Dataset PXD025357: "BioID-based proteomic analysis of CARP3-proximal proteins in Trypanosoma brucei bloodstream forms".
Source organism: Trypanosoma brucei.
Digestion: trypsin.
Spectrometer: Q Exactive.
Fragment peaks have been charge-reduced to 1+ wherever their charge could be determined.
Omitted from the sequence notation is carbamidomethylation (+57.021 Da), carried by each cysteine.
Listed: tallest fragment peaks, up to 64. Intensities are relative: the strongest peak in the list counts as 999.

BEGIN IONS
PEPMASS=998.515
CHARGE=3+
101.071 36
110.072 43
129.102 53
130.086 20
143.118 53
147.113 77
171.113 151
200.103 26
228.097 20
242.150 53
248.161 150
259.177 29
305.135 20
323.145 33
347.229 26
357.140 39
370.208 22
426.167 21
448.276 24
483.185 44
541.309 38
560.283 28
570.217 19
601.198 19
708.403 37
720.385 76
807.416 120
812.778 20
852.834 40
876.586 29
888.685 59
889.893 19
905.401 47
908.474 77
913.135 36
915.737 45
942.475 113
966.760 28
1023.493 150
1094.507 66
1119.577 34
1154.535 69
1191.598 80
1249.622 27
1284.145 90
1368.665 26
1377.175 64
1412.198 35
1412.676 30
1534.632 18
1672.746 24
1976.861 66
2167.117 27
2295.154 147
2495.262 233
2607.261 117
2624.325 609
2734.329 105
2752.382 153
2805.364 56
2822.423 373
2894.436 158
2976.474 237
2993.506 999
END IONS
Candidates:
1) VAAQGANSGATAGGRPLLTGNNRPATNSGGQK (90%)
Formula: C121H205N45O44; Calculated mass: 2992.5187 Da; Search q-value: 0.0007; Protein match: Small GTP-binding protein Rab1, putative (Tb08.12O16.530, D6XMQ7); Precursor neutral mass: 2992.523 Da
What each peak is: imm. Q = 101.07, y1-H2O = 129.10, y1-NH3 = 130.09, a2 = 143.12, y1 = 147.11, b2 = 171.11, b3 = 242.15, b4 = 370.21, y23++ = 1119.58, y25++ = 1191.60, y27++ = 1284.15, y30++ = 1412.20, y22 = 2167.12, y24 = 2295.15, y28-NH3 = 2607.26, y28 = 2624.33, y29-H2O = 2734.33, y29 = 2752.38, y30-H2O = 2805.36, y31 = 2894.44, prec = 2993.51